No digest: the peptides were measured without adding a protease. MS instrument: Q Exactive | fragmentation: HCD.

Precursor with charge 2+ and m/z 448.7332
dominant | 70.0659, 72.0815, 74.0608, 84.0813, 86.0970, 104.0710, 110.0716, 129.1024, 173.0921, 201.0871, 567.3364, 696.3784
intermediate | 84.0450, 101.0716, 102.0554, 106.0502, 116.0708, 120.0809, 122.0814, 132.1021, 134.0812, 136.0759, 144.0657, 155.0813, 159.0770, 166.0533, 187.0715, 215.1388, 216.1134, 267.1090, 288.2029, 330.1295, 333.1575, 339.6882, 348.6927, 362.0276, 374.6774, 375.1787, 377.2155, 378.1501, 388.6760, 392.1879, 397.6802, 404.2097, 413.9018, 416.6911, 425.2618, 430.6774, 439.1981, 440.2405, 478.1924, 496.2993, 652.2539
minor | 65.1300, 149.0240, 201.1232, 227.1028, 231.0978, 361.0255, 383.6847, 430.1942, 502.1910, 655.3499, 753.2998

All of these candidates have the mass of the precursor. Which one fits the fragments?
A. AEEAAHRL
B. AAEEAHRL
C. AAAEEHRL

Candidate A. Matched b and y ions per candidate: 9 for A, 4 for B and 3 for C.

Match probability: 98%
Marked peaks: 84.05: imm. E-H2O; 86.10: imm. L/I; 102.06: imm. E; 110.07: imm. H; 132.10: y1; 173.09: a2; 201.09: b2; 288.20: y2; 330.13: b3; 339.69: y6-H2O^2; 348.69: y6^2; 404.21: y7-H2O^2; 425.26: y3; 496.30: y4; 567.34: y5; 696.38: y6